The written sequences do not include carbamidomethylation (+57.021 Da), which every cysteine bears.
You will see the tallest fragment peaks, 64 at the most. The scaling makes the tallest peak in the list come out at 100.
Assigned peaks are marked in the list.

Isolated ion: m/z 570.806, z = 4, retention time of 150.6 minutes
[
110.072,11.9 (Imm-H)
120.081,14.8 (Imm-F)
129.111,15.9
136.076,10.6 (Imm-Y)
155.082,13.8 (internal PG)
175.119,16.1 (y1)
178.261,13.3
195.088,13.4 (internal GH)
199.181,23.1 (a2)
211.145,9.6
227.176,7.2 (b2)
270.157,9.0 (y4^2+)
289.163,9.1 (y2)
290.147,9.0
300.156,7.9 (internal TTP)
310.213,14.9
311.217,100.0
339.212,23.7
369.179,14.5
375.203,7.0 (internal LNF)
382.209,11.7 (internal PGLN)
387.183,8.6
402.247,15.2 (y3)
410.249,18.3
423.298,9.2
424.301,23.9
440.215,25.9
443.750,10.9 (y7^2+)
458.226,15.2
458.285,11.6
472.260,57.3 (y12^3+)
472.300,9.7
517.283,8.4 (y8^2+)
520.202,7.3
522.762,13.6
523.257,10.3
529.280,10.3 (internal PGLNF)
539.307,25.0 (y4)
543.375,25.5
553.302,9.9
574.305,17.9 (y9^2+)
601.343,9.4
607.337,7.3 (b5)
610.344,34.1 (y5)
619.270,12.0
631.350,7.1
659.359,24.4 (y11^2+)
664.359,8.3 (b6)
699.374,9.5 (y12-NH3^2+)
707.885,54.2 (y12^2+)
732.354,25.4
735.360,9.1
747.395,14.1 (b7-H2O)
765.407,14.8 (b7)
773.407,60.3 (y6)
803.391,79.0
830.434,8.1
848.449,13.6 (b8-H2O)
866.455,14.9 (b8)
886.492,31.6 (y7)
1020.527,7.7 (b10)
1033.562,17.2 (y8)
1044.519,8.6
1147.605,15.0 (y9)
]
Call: LLGHWGTTPGLNFLYAHLNR (55%) or LLGHWGTTPGLNFIYAHLNR (40%)
Observed mass: 2279.195 Da

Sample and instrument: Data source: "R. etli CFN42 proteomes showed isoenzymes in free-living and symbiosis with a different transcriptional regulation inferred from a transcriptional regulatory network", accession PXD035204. Origin (species): Rhizobium etli CFN 42. Sample conditions: strain: CFN42; material: free-living cells; setting: free-living culture; time: 6 h growth; medium: minimal medium with ammonium chloride and succinate. Proteins were proteolysed with trypsin. These are HCD spectra acquired on LTQ.